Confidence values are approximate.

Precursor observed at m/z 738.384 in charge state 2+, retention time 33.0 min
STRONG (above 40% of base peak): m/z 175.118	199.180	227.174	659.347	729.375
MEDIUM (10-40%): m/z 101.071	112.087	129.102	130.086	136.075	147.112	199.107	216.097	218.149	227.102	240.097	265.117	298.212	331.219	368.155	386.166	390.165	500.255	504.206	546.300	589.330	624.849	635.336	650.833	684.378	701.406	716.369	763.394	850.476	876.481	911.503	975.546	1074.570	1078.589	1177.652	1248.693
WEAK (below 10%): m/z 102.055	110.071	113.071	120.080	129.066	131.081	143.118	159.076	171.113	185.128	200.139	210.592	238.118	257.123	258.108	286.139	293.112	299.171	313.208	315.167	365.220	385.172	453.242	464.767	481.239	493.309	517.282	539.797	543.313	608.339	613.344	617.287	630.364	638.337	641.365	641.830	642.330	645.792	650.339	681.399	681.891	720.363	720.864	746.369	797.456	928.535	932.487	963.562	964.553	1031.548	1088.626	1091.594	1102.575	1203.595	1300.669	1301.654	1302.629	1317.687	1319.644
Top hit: GTPEYNIALGERR
ID confidence: almost certain, 99%
Modifications: none | Formula: C63H102N20O21 | Matched intensity: 42% | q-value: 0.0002 | Neutral mass: 1474.753 Da | Order taken from the database: G1-T2, P3-E4, N6-I7, G10-E11
Peak labels: y11++ at 659.347 | precursor-H2O++ at 729.375 | y1 at 175.118 | y9++ at 546.300 | internal-IAL at 298.212 | y11-NH3++ at 650.833 | y2 at 331.219 | y6-NH3 at 684.378 | y4-NH3 at 500.255 | immonium Y at 136.075 | y9-NH3 at 1074.570 | y6 at 701.406 | y8-NH3 at 911.503 | internal-PEY at 390.165 | internal-PEYN at 504.206 | immonium R-NH3 at 112.087 | b12 at 1301.654 | internal-PEYNI at 617.287 | a2 at 131.081 | y5-NH3 at 613.344 | b2 at 159.076 | y8 at 928.535 | y4 at 517.282 | y11-NH3 at 1300.669 | y7-NH3 at 797.456 | y2-H2O at 313.208 | immonium E at 102.055 | y9 at 1091.594 | y11-H2O++ at 650.339 | y5 at 630.364 | b4 at 385.172 | y8++ at 464.767 | y11 at 1317.687 | b3-H2O at 238.118 | internal-NIA at 299.171

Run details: The protein sample was treated with trypsin for digestion. The measurements were made on Q Exactive HF.